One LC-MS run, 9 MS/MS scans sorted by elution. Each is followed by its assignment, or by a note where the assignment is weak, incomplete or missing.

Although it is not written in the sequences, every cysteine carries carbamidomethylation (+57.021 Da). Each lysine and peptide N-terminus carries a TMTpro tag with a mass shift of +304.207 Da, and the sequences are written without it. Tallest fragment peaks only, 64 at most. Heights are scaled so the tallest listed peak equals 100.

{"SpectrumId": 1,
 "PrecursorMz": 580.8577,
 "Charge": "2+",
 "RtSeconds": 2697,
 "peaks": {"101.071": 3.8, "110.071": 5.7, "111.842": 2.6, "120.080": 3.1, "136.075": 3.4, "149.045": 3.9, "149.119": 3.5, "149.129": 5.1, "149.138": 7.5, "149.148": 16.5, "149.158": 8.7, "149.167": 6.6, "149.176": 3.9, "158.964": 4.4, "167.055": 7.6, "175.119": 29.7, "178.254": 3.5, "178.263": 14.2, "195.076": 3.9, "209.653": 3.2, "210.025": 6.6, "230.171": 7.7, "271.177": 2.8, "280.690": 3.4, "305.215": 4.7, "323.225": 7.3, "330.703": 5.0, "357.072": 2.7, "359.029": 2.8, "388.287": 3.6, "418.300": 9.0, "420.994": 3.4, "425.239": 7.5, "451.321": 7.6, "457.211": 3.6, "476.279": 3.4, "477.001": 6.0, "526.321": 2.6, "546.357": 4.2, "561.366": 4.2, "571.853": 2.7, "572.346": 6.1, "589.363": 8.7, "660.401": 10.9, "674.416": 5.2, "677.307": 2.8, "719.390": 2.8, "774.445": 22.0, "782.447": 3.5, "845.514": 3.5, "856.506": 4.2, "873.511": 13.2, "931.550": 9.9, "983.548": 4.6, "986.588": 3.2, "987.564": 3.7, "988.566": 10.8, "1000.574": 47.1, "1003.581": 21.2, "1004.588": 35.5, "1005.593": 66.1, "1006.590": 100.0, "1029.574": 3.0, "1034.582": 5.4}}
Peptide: GNLANVIR, very strong
PTMs: only the fixed ones
Error: +0.9 ppm
Precursor neutral mass: 1159.701 Da
Fragment ions: 175.119 (y1); 271.177 (y2-NH3); 305.215 (cleaved tag); 476.279 (b2); 561.366 (a3); 571.853 (precursor-H2O 2+); 572.346 (y5); 589.363 (b3); 660.401 (b4); 774.445 (b5); 782.447 (y7-NH3); 845.514 (a6); 873.511 (b6); 986.588 (b7)

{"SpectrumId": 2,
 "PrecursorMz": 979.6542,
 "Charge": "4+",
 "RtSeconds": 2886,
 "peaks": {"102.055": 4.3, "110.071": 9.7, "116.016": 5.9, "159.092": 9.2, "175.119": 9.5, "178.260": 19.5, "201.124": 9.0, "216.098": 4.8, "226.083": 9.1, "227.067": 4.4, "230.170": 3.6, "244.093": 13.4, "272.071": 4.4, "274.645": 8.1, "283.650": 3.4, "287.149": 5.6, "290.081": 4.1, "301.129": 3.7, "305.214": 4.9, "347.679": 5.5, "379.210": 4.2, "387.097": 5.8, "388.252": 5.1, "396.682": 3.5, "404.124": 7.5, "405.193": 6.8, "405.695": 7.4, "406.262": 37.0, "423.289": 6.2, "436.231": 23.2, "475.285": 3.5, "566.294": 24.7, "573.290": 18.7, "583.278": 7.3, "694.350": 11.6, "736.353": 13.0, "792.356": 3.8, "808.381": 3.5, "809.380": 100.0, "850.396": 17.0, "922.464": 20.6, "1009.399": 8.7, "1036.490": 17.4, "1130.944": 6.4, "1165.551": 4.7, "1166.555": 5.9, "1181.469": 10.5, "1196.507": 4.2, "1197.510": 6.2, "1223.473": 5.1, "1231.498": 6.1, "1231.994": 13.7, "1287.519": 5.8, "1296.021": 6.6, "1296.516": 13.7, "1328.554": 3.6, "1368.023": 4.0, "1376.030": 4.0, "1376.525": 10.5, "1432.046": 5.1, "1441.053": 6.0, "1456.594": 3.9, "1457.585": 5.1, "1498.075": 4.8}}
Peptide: TCQDINECETTNECREDEMCWNYHGGFR, very strong
PTMs: only the fixed ones
Error: +2.7 ppm
Protein's organism: Mus musculus
Precursor neutral mass: 3914.588 Da
Fragment ions: 102.055 (Imm-E); 110.071 (Imm-H); 159.092 (Imm-W); 175.119 (y1); 216.098 (internal TN); 244.093 (internal QD); 272.071 (internal EC-H2O); 287.149 (y5 2+); 290.081 (internal EC); 301.129 (internal WN); 305.214 (cleaved tag); 379.210 (y3); 404.124 (internal CQD); 406.262 (b1); 436.231 (y4); 566.294 (b2); 573.290 (y5); 694.350 (b3); 736.353 (y6); 792.356 (b4-NH3); 809.380 (b4); 850.396 (y7); 922.464 (b5); 1165.551 (b7); 1166.555 (b7 isotope); 1196.507 (y9); 1197.510 (y9 isotope); 1231.498 (y19 2+); 1231.994 (y19 2+ isotope); 1296.021 (y20 2+); 1296.516 (y20 2+ isotope); 1376.030 (y21 2+); 1376.525 (y21 2+ isotope); 1432.046 (b20-NH3 2+); 1456.594 (y11); 1457.585 (y11 isotope)

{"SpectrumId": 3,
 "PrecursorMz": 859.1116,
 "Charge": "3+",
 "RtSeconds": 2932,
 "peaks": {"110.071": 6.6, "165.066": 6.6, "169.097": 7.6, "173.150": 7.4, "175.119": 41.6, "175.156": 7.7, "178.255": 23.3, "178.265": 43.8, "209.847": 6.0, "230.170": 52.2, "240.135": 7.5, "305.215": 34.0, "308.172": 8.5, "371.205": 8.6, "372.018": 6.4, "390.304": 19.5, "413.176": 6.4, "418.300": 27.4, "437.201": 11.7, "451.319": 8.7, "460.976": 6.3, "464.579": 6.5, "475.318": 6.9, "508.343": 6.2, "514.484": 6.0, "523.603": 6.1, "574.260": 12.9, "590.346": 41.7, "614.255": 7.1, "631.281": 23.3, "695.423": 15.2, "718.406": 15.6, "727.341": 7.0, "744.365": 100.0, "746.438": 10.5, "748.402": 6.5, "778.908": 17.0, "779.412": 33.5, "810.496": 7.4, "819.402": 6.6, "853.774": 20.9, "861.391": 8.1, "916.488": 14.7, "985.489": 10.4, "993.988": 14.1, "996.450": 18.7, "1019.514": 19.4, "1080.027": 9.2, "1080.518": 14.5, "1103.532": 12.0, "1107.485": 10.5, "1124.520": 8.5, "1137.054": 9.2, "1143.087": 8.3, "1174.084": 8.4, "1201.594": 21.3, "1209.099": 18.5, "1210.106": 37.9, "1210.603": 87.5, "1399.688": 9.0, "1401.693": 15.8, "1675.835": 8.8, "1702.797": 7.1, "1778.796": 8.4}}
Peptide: IGDQWDKQHDLGHMMR, very strong
PTMs: only the fixed ones
Error: +1.9 ppm
Protein's organism: Mus musculus
Precursor neutral mass: 2574.313 Da
Fragment ions: 110.071 (Imm-H); 175.119 (y1); 305.215 (cleaved tag); 308.172 (internal LGH); 390.304 (a1); 418.300 (b1); 437.201 (y3); 475.318 (b2); 574.260 (y4); 590.346 (b3); 614.255 (y5-NH3); 631.281 (y5); 718.406 (b4); 727.341 (y6-NH3); 744.365 (y6); 778.908 (y10 2+); 916.488 (b10 2+); 996.450 (y8); 1019.514 (b6); 1107.485 (y9-NH3); 1124.520 (y9)

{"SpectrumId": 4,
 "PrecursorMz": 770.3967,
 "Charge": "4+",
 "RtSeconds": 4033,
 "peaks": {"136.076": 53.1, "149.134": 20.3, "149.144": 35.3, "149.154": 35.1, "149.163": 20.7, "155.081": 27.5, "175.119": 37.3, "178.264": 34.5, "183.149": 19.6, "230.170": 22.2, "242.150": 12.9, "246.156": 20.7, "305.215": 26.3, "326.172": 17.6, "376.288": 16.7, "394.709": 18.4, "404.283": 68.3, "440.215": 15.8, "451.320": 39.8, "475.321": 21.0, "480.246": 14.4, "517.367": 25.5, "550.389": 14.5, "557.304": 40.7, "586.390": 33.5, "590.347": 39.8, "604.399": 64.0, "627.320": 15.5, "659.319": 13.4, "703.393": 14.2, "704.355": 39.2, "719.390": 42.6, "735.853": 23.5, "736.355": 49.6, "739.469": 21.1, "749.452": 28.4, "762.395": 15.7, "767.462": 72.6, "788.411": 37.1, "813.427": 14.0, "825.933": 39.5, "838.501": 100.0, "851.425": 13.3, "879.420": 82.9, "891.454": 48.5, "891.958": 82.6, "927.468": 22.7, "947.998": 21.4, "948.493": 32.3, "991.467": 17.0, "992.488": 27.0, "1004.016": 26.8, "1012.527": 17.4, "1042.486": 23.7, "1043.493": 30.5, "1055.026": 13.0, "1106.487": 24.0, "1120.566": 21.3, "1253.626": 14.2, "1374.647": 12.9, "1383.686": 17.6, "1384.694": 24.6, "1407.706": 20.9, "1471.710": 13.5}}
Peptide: VADECIQIMGGMGFM[+15.9949]KEPGVER, very weak; else VADECIQIMGGM[+15.9949]GFMKEPGVER, very weak; else VADECIQIM[+15.9949]GGMGFMKEPGVER, very weak
The site of the modification is ambiguous.
Protein's organism: Mus musculus
Precursor neutral mass: 3077.558 Da
Fragment ions (first sequence): 175.119 (y1); 305.215 (cleaved tag); 376.288 (a1); 404.283 (b1); 475.321 (b2); 557.304 (y5); 590.347 (b3); 719.390 (b4); 851.425 (a5); 879.420 (b5); 1120.566 (b7)

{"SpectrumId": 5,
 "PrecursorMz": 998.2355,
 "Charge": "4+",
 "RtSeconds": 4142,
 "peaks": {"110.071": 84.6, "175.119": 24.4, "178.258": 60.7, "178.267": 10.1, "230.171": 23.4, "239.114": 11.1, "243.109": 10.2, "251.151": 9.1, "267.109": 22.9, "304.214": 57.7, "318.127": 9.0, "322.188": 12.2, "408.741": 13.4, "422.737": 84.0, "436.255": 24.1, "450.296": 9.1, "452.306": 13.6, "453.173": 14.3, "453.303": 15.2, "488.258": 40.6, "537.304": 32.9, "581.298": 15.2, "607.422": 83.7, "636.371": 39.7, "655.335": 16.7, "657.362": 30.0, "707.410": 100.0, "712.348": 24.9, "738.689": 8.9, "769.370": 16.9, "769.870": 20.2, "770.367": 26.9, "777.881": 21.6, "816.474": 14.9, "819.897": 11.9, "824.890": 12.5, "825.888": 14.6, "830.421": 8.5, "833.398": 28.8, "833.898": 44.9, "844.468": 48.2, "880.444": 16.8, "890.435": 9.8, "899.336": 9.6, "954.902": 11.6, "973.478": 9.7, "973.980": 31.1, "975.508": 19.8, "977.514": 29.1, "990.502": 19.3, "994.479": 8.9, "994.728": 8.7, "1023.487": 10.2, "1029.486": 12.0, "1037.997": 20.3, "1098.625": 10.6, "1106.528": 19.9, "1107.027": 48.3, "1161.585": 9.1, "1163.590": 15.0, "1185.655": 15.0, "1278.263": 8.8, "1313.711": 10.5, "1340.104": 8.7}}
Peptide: MTVAHMWFDNQIHEADTTEDQSGATFDKR, very strong
PTMs: only the fixed ones
Error: +4.0 ppm
Protein's organism: Mus musculus
Precursor neutral mass: 3988.913 Da
Fragment ions: 110.071 (Imm-H); 175.119 (y1); 239.114 (internal HE-CO); 243.109 (internal NQ); 251.151 (internal IH); 267.109 (internal HE); 304.214 (y2 2+); 318.127 (internal MW); 422.737 (b5 2+); 436.255 (b1); 453.173 (internal HEAD); 488.258 (b6 2+); 537.304 (b2); 581.298 (b7 2+); 607.422 (y2); 636.371 (b3); 657.362 (y9 2+); 707.410 (b4); 712.348 (b9 2+); 769.370 (b10 2+); 769.870 (b10 2+ isotope); 770.367 (b10 2+ 2nd isotope); 816.474 (a5); 824.890 (b11-NH3 2+); 833.398 (b11 2+); 833.898 (b11 2+ isotope); 844.468 (b5); 880.444 (y13 2+); 973.478 (y15 2+); 975.508 (b6); 1029.486 (y16-NH3 2+); 1037.997 (y16 2+); 1098.625 (y7); 1106.528 (y17 2+); 1107.027 (y17 2+ isotope); 1161.585 (b7); 1185.655 (y8); 1313.711 (y9)

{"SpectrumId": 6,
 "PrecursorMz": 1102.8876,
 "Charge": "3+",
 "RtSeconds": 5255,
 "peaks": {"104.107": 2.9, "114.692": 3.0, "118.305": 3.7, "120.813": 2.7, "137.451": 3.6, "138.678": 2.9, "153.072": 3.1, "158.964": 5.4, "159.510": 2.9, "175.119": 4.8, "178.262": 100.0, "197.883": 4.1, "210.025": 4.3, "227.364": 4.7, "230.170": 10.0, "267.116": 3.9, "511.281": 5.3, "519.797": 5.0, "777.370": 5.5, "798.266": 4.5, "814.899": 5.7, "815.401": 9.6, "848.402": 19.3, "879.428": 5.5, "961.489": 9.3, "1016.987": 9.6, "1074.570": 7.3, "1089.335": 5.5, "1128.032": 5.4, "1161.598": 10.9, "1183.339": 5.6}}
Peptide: NEMNCKEDQFQLSLLAAMGNTQR, strong
PTMs: only the fixed ones
Error: -1.3 ppm
Protein's organism: Mus musculus
Precursor neutral mass: 3305.641 Da
Fragment ions: 175.119 (y1); 777.370 (y7); 815.401 (b8 2+); 848.402 (y8); 879.428 (b9 2+); 961.489 (y9); 1016.987 (b11 2+); 1074.570 (y10); 1161.598 (y11)

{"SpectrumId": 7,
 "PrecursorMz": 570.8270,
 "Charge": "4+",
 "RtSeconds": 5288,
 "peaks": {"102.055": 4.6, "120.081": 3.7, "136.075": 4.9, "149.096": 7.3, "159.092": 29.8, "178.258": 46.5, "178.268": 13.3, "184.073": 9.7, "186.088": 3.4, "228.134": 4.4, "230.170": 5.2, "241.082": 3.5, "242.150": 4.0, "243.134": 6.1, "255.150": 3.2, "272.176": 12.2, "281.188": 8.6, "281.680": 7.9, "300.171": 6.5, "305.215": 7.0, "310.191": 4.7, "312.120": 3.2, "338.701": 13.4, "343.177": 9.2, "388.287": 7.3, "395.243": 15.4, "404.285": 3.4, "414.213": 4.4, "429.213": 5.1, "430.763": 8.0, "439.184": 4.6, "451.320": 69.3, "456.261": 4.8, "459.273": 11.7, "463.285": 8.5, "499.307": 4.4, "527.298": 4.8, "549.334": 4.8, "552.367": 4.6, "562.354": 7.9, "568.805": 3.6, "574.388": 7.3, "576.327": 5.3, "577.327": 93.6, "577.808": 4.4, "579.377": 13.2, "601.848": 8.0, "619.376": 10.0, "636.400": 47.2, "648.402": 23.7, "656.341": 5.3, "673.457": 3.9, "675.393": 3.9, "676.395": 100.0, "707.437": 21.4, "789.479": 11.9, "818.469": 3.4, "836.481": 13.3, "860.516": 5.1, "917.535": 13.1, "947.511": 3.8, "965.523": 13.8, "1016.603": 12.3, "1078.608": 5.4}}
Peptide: GTNVIAGVWLEEAGQK, very strong
PTMs: only the fixed ones
Error: +0.8 ppm
Protein's organism: Mus musculus
Precursor neutral mass: 2279.279 Da
Fragment ions: 102.055 (Imm-E); 159.092 (Imm-W); 186.088 (internal GQ); 228.134 (internal AGV); 242.150 (internal IAG); 243.134 (internal LE); 272.176 (internal WL-CO); 281.680 (y2-NH3 2+); 300.171 (internal WL); 305.215 (cleaved tag); 310.191 (y3-NH3 2+); 343.177 (internal GVW); 414.213 (internal AGVW); 429.213 (internal WLE); 451.320 (y1); 456.261 (internal GVWL); 463.285 (b2); 549.334 (a3); 562.354 (y2-NH3); 577.327 (b3); 579.377 (y2); 619.376 (y3-NH3); 636.400 (y3); 648.402 (a4); 676.395 (b4); 707.437 (y4); 789.479 (b5); 818.469 (y5-H2O); 836.481 (y5); 860.516 (b6); 917.535 (b7); 947.511 (y6-H2O); 965.523 (y6); 1016.603 (b8); 1078.608 (y7)

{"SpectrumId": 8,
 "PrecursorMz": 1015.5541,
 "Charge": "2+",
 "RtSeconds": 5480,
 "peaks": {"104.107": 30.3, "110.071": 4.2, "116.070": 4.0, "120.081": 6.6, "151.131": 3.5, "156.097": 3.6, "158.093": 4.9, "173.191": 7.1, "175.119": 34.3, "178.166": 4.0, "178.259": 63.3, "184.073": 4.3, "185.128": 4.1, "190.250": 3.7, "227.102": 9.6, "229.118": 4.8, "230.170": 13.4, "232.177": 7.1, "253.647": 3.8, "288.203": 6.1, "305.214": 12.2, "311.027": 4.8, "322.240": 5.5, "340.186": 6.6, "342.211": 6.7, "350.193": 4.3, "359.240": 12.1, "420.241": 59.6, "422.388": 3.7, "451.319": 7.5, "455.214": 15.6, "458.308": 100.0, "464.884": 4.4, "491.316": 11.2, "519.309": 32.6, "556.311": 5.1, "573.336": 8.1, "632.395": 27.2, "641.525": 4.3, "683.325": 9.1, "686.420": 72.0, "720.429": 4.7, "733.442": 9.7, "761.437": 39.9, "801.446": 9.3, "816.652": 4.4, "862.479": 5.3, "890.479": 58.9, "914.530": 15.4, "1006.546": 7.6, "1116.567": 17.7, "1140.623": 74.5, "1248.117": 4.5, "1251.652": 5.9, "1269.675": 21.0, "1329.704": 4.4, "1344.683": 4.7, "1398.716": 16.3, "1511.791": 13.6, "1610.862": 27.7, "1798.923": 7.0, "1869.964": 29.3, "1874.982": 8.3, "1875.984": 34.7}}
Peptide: DVLEEPEIDLDVALR, very strong
PTMs: only the fixed ones
Error: +1.6 ppm
Protein's organism: Mus musculus
Precursor neutral mass: 2029.094 Da
Fragment ions: 158.093 (y1-NH3); 175.119 (y1); 185.128 (internal AL); 227.102 (internal EP); 229.118 (internal ID); 288.203 (y2); 305.214 (cleaved tag); 340.186 (internal PEI); 342.211 (y3-NH3); 359.240 (y3); 420.241 (b1); 455.214 (internal PEID); 458.308 (y4); 491.316 (a2); 519.309 (b2); 556.311 (y5-NH3); 573.336 (y5); 632.395 (b3); 683.325 (internal PEIDLD); 686.420 (y6); 733.442 (a4); 761.437 (b4); 801.446 (y7); 862.479 (a5); 890.479 (b5); 914.530 (y8); 1006.546 (precursor-H2O 2+); 1116.567 (b7); 1140.623 (y10); 1251.652 (y11-H2O); 1269.675 (y11); 1344.683 (b9); 1398.716 (y12); 1511.791 (y13); 1610.862 (y14)

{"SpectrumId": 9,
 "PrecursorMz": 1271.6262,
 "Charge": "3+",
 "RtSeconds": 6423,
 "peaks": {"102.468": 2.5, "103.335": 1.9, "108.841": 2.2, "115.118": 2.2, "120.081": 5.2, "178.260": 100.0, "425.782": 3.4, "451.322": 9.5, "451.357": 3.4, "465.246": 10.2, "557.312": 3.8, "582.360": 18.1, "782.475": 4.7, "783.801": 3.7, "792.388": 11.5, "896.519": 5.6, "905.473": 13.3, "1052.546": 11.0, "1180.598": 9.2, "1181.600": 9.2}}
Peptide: CPETLFQPSFIGM[+15.9949]ESAGIHETTYNSIMK, strong
PTMs: oxidation on M13
Error: -4.9 ppm
Precursor neutral mass: 3811.857 Da
Fragment ions: 120.081 (Imm-F); 451.322 (y1); 465.246 (b1); 582.360 (y2); 782.475 (y4); 792.388 (b4); 896.519 (y5); 905.473 (b5); 1052.546 (b6); 1180.598 (b7); 1181.600 (b7 isotope)

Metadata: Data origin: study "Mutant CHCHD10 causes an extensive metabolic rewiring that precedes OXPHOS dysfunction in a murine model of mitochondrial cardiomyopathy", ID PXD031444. The sample was taken from Mus musculus. Sample conditions: material: heart. Cleaved with trypsin. Spectra from Orbitrap Fusion Lumos, fragmentation method HCD.